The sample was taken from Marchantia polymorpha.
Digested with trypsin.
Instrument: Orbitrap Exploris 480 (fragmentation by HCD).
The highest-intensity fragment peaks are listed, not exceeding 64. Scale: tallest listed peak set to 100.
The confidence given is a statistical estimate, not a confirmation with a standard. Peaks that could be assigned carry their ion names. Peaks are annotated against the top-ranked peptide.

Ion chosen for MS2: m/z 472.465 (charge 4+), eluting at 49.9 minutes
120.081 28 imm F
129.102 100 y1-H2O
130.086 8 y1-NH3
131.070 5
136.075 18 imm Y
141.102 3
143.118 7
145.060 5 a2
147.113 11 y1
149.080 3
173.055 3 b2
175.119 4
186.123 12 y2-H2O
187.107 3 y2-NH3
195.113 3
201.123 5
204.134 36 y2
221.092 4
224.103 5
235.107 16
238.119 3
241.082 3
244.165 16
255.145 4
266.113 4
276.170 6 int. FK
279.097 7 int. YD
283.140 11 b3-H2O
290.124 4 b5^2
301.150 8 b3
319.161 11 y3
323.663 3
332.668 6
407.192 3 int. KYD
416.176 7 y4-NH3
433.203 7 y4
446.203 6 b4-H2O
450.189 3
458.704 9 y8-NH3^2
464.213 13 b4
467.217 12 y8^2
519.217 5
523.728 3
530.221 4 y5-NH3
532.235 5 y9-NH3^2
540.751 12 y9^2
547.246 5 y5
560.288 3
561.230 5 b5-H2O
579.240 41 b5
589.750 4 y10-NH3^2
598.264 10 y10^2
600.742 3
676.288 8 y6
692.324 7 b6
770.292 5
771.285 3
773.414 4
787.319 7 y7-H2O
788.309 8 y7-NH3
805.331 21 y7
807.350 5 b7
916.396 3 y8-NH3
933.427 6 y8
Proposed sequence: DGKYDLDFKEENNDGK (prob. 0.99)
Modifications: none | Formula: C80H119N21O32 | Monoisotopic mass: 1885.8330 Da | Source protein: phosphopyruvate hydratase (AXG93_2839s1230, A0A176VEL9) | Protein positions: 302-317 | Measured neutral mass: 1885.831 Da